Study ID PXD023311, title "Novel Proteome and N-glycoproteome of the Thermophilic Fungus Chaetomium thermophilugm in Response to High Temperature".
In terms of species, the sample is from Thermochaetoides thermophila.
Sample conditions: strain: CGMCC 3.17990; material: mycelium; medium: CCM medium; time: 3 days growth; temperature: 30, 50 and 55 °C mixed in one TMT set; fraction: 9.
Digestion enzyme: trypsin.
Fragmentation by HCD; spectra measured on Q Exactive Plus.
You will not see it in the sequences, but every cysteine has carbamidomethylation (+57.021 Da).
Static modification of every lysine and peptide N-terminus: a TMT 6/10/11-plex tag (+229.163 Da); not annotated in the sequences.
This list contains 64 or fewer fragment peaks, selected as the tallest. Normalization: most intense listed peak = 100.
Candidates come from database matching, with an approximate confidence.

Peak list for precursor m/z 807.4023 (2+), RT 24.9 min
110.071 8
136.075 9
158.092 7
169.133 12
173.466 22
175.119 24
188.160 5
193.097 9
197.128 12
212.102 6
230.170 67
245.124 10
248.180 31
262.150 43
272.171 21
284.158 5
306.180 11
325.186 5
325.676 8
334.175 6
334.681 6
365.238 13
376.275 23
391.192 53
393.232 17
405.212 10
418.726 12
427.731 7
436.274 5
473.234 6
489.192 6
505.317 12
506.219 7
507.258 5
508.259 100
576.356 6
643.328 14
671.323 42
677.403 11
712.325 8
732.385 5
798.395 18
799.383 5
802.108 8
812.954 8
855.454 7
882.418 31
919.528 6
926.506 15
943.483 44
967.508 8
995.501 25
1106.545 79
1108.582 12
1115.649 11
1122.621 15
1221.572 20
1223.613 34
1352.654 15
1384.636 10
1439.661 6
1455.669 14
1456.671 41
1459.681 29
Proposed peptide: YDYPNLLDESR 99%
Monoisotopic mass: 1612.7936 Da | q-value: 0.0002 | Source protein: Putative pyridoxal phosphate binding protein (CTHT_0064590, G0SG06) | Protein positions: 427-437 | Species: Chaetomium thermophilum | Order not shown by the fragments: P4-N5
Peak annotations:
| m/z | ion |
|---|---|
| 136.075 | immonium Y |
| 158.092 | y1-NH3 |
| 175.119 | y1 |
| 212.102 | int PN |
| 230.170 | intact tag |
| 245.124 | y2-NH3 |
| 262.150 | y2 |
| 325.186 | int PNL |
| 365.238 | a1 |
| 391.192 | y3 |
| 393.232 | b1 |
| 489.192 | y4-NH3 |
| 506.219 | y4 |
| 508.259 | b2 |
| 643.328 | a3 |
| 671.323 | b3 |
| 732.385 | y6 |
| 798.395 | p-H2O++ |
| 882.418 | b5 |
| 943.483 | y8 |
| 967.508 | a6 |
| 995.501 | b6 |
| 1106.545 | y9 |
| 1108.582 | b7 |
| 1221.572 | y10 |
| 1223.613 | b8 |
| 1352.654 | b9 |